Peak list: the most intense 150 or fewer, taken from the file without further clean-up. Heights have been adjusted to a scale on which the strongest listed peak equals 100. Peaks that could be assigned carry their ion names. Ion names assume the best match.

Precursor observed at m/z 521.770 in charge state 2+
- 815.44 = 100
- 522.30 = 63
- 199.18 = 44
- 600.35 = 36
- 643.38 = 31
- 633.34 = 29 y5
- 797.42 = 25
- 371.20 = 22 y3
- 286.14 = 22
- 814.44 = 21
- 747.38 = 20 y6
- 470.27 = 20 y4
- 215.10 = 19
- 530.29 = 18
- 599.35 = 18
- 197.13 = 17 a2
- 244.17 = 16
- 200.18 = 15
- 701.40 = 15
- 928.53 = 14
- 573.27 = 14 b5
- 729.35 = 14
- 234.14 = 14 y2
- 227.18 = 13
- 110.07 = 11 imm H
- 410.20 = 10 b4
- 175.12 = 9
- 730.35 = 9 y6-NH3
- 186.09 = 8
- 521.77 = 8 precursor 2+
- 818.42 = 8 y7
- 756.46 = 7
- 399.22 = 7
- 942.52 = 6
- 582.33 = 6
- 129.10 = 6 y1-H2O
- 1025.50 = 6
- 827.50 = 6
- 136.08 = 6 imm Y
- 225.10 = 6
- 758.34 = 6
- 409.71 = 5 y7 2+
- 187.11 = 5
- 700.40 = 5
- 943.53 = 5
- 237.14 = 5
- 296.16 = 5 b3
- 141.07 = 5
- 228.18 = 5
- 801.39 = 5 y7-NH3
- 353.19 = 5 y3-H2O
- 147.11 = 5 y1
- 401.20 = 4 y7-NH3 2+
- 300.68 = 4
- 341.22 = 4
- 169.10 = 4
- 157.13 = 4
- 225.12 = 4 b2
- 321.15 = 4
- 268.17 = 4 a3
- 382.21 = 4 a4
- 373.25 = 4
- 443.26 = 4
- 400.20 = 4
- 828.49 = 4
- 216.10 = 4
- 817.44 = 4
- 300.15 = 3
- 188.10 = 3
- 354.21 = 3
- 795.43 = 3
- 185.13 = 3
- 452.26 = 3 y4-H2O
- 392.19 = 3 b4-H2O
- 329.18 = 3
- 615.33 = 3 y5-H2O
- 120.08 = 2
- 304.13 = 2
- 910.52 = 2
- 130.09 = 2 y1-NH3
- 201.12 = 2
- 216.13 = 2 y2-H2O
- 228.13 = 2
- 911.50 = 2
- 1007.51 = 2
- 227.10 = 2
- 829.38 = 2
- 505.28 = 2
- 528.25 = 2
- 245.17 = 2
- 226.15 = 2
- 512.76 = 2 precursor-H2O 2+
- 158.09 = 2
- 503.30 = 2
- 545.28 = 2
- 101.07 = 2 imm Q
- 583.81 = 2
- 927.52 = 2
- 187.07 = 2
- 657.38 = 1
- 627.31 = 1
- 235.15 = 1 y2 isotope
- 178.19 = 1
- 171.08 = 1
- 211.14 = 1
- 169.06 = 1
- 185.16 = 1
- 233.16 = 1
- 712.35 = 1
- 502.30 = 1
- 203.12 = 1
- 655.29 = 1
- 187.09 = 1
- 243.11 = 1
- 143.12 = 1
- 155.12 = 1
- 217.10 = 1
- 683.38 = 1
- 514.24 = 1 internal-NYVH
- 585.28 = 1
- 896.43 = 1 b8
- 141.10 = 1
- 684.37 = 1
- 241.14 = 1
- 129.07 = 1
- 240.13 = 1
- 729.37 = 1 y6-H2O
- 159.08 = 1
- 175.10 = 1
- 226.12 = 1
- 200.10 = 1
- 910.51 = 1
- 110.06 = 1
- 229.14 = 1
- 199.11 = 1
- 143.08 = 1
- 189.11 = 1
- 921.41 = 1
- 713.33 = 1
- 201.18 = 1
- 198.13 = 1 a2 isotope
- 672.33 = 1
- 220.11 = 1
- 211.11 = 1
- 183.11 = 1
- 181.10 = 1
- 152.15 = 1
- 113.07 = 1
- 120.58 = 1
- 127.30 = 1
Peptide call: [Gln->pyro-Glu]-QLANYVHSK (prob. 0.99)
Chemical formula: C47H71N13O14
Monoisotopic mass: 1041.5243 Da
Intensity explained: 26%
Backbone bonds with an ion: 7 of 8
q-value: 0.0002
Measured neutral mass: 1041.525 Da
Residues whose order the peaks leave open: Q1-L2

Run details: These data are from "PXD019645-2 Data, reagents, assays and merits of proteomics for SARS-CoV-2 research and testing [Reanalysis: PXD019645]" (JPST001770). Digest: trypsin. Mass spectrometer used: Orbitrap Fusion Lumos.